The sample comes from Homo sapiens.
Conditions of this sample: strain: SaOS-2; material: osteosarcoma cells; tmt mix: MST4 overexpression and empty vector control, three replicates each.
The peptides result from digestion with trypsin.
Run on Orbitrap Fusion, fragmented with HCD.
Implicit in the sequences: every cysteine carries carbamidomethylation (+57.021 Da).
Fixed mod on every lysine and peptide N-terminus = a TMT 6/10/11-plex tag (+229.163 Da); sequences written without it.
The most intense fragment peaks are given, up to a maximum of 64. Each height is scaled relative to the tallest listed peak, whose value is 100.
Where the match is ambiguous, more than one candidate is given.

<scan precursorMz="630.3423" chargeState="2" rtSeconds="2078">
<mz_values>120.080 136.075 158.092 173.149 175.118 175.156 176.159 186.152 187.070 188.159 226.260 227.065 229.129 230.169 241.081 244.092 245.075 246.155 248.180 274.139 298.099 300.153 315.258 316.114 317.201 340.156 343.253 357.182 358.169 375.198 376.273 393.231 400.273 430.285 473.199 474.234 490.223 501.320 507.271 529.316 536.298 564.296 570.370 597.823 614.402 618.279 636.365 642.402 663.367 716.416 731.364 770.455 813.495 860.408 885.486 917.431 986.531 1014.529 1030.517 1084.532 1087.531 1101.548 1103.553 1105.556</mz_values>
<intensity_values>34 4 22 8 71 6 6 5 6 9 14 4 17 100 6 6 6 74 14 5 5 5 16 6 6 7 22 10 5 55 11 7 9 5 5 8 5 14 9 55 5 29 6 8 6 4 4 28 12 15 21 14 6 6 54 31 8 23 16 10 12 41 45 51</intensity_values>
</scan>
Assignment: LGELQDEAR
Probability correct: 99%
Modified residues: only the fixed ones | Molecular formula: C50[13C]4H91N14[15N]O19 | Monoisotopic mass: 1258.6720 Da | Share of listed intensity explained: 62% | Backbone bonds with an ion: 8 of 8 | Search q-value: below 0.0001 | Protein: TIR domain-containing adapter molecule 1 (TICAM1, Q8IUC6) | Taxon: Homo sapiens | Stretches of unproven order: none
Explained peaks: y1-NH3 at 158.092, y1 at 175.118, internal-GE at 187.070, internal-DE-H2O at 227.065, y2-NH3 at 229.129, whole tag at 230.169, internal-QD at 244.092, internal-DE at 245.075, y2 at 246.155, internal-GEL at 300.153, a1 at 315.258, internal-DEA at 316.114, b1 at 343.253, y3-H2O at 357.182, y3-NH3 at 358.169, y3 at 375.198, b2 at 400.273, y4-NH3 at 473.199, y4 at 490.223, a3 at 501.320, b3 at 529.316, a4 at 614.402, y5 at 618.279, b4 at 642.402, y6 at 731.364, b5 at 770.455, y7 at 860.408, b6 at 885.486, y8 at 917.431, a7 at 986.531, b7 at 1014.529